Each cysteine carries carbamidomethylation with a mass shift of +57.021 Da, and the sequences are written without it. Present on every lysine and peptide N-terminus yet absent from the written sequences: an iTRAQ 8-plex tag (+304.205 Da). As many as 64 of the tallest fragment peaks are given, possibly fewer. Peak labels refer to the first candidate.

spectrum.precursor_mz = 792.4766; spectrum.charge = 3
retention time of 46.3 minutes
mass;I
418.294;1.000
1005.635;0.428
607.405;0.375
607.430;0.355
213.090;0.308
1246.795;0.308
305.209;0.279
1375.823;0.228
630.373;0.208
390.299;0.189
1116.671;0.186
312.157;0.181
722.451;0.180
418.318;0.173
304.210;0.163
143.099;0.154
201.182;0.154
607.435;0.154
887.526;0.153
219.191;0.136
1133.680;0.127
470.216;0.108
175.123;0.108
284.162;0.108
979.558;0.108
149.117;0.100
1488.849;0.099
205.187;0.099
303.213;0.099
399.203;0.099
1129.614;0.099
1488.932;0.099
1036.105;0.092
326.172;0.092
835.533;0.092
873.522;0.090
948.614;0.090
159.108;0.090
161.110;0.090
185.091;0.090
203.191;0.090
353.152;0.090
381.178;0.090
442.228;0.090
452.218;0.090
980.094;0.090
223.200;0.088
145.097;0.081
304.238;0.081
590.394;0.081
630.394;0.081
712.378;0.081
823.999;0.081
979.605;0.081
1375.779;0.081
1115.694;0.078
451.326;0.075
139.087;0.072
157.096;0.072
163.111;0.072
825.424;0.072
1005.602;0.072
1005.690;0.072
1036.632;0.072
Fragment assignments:
  607.43 y2 +KR
  304.21 y2++
  722.45 y3 +D
  835.53 y4 +I
  948.61 y5 +L
  1005.64 y6 +G
  1133.68 y7 +Q
  1246.80 y8 +L
  1375.82 y9 +E
  1488.93 y10 +L
  824.00 y12++ +SA
  873.52 y13++ +V
  979.56 y15++ +PD
  418.29 b1 +L
  630.37 b3 +PD
  887.53 b6 +VSA
  590.39 y2-NH3
  1115.69 y7-H2O
  1116.67 y7-NH3
  390.30 a1
  312.16 internal PDV
What it could be:
- LPDVSALELQGLIDKR (very strong, 99%)
Monoisotopic mass: 2374.4045 Da | Error: +1.5 ppm | Explained intensity: 48% | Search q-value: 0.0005 | Protein match: Vitamin D-binding protein (GC, A0ABI7XRM3) | Protein positions: 430-445 | Organism: Felis catus

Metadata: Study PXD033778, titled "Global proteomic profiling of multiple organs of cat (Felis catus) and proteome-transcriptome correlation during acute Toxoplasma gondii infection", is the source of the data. The origin of the sample is Felis catus. Sample conditions: time: 7 days post-infection. enzyme=trypsin. These spectra were measured on TripleTOF 5600.